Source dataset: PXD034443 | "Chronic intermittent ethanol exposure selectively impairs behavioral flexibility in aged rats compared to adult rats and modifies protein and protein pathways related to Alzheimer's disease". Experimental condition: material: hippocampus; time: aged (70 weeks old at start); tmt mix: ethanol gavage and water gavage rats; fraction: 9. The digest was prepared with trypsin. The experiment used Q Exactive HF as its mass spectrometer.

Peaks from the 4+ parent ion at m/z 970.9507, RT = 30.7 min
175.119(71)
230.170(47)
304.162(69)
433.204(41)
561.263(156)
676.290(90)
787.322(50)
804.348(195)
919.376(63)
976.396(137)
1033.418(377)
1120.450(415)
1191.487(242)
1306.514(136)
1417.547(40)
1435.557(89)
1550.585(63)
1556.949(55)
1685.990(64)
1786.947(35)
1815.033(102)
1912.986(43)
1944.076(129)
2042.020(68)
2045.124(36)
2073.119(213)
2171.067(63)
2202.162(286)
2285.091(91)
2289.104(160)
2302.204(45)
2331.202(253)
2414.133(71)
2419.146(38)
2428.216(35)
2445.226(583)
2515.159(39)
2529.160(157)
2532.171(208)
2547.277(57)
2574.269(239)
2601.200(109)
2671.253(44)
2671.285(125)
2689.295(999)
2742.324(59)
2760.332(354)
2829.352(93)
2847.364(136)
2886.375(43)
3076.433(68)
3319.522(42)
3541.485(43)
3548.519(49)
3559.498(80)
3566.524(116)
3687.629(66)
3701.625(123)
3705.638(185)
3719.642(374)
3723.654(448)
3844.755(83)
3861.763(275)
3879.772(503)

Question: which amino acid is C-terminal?
Arginine [R].

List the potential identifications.
1. [+304.2071]-EK[+304.2071]EK[+304.2071]EEEEEEEDEDASGGDQDQEER (prob. 99%)

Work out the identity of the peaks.
175.119: y1, 304.162: y2, 433.204: y3, 561.263: y4, 676.290: y5, 787.322: y6-NH3, 804.348: y6, 919.376: y7, 976.396: y8, 1033.418: y9, 1120.450: y10, 1191.487: y11, 1306.514: y12, 1417.547: y13-H2O, 1435.557: y13, 1550.585: y14, 1556.949: b5, 1685.990: b6, 1815.033: b7, 1944.076: b8, 2045.124: a9, 2073.119: b9, 2202.162: b10, 2331.202: b11, 2428.216: b12-H2O